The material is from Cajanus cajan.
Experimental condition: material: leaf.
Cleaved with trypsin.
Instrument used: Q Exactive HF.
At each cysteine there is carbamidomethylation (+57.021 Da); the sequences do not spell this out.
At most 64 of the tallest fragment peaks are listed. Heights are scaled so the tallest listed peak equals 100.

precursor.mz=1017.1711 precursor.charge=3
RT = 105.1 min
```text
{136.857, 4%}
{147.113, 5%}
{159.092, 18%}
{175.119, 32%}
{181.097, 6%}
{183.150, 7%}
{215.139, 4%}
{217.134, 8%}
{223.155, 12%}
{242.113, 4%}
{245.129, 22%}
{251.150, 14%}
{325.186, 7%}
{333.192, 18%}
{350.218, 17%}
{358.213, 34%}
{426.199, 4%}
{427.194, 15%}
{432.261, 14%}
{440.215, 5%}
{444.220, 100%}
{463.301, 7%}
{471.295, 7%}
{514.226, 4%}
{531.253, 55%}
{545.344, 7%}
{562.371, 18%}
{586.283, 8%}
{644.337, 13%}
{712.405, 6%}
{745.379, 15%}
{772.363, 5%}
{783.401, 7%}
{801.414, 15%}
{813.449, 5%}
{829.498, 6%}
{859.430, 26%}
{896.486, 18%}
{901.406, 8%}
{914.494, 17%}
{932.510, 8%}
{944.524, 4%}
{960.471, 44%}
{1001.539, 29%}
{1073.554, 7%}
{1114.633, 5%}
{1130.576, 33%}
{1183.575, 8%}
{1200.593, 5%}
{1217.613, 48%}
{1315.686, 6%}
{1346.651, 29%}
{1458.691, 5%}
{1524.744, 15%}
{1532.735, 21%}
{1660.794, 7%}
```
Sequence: TTTGTPFLIPTTGTGAWESGLTNTLSPGDR [strong]
Monoisotopic mass: 3048.5040 Da | Precursor mass error: -4.1 ppm | Bonds covered: 14 of 29 | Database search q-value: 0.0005 | Species: Cajanus cajan | Neutral mass: 3048.491 Da
Ion assignments: 159.092 imm W, 175.119 y1, 215.139 int LT, 217.134 int PF-CO, 242.113 int SPG, 245.129 int PF, 358.213 int PFL, 427.194 y4-NH3, 444.220 y4, 471.295 int PFLI, 514.226 y5-NH3, 531.253 y5, 644.337 y6, 745.379 y7, 801.414 b8-H2O, 859.430 y8, 914.494 b9-H2O, 932.510 b9, 960.471 y9, 1073.554 y10, 1130.576 y11, 1200.593 y12-NH3, 1217.613 y12, 1346.651 y13, 1532.735 y14, 1660.794 y16